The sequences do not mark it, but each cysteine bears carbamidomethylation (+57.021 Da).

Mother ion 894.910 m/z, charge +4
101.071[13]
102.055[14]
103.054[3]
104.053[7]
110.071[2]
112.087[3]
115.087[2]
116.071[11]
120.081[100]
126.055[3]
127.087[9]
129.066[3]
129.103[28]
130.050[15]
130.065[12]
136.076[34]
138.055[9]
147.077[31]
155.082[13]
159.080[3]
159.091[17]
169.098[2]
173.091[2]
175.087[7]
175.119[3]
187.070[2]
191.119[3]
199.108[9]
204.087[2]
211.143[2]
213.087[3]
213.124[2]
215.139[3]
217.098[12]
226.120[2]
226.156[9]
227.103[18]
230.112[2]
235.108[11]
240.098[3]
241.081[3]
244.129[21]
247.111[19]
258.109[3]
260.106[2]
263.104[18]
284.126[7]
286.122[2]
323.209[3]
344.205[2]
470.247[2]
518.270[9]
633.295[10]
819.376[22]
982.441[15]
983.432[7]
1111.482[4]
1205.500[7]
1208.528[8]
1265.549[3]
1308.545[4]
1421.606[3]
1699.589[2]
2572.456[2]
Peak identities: 147.077 is y1 +Q, 518.270 is y4 +RNT, 633.295 is y5 +D, 819.376 is y6 +W, 982.441 is y7 +Y, 1111.482 is y8 +E, 1208.528 is y9 +P, 1265.549 is y10 +G, 263.104 is b2 +FD, 1205.500 is b11, 129.066 is y1-H2O, 130.050 is y1-NH3, 230.112 is y2-H2O, 235.108 is a2, 127.087 is internal GP-CO, 155.082 is internal GP, 169.098 is internal AP, 187.070 is internal DA, 199.108 is internal EP-CO, 227.103 is internal EP, 240.098 is internal EQ-H2O, 258.109 is internal EQ, 284.126 is internal EGP, 101.071 is immonium Q, 102.055 is immonium E, 112.087 is immonium R-NH3, 120.081 is immonium F, 136.076 is immonium Y, 159.091 is immonium W
Candidate peptides:
* FDSDAASPREEPRAPWIEQEGPEYWDRNTQ (probable)
Mods: none | Molecular formula: C156H222N44O54 | Cleavages seen: 10 of 29 | Measured neutral mass: 3575.611 Da

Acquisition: The specimen is from Homo sapiens. The sample: strain: EBV-transformed B-lymphoblastoid cell line; material: cells; medium: RPMI with 10% fetal calf serum; extract: HLA-DQ bound peptides, anti-DQ affinity purification and acid elution; method: nano-LC C18, Q Exactive data-dependent acquisition, positive mode. Tandem mass spectra were obtained by HCD.